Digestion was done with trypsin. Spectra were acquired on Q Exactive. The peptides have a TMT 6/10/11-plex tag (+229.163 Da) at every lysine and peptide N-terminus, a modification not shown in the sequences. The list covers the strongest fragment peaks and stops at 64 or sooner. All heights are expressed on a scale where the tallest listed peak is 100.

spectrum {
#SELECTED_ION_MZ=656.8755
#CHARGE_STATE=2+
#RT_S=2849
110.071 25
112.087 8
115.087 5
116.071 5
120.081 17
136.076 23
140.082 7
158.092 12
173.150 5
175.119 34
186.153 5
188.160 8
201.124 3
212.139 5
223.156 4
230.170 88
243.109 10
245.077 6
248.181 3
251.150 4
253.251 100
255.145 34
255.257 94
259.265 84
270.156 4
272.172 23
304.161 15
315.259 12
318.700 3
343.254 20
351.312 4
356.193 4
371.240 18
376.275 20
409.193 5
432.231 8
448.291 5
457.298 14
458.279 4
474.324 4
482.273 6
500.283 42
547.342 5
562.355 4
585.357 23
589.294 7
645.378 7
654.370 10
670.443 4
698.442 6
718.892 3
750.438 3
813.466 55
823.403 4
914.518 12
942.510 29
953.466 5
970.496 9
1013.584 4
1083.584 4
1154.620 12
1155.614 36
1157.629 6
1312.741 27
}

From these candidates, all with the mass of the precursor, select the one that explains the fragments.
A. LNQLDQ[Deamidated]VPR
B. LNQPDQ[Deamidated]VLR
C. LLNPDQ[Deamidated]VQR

Select A (LNQLDQ[Deamidated]VPR). Matched b and y ions stand at 11 for A, 5 for B and 3 for C.

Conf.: high
Peaks accounted for: 112.087 is imm(R-NH3), 158.092 is y1-NH3+, 175.119 is y1+, 230.170 is whole tag, 255.145 is y2-NH3+, 272.172 is y2+, 315.259 is a1+, 343.254 is b1+, 356.193 is int. NQL, 371.240 is y3+, 457.298 is b2+, 482.273 is y4-H2O+, 500.283 is y4+, 585.357 is b3+, 670.443 is a4+, 698.442 is b4+, 813.466 is b5+, 914.518 is a6+, 942.510 is b6+, 953.466 is y8-NH3+, 970.496 is y8+, 1312.741 is parent+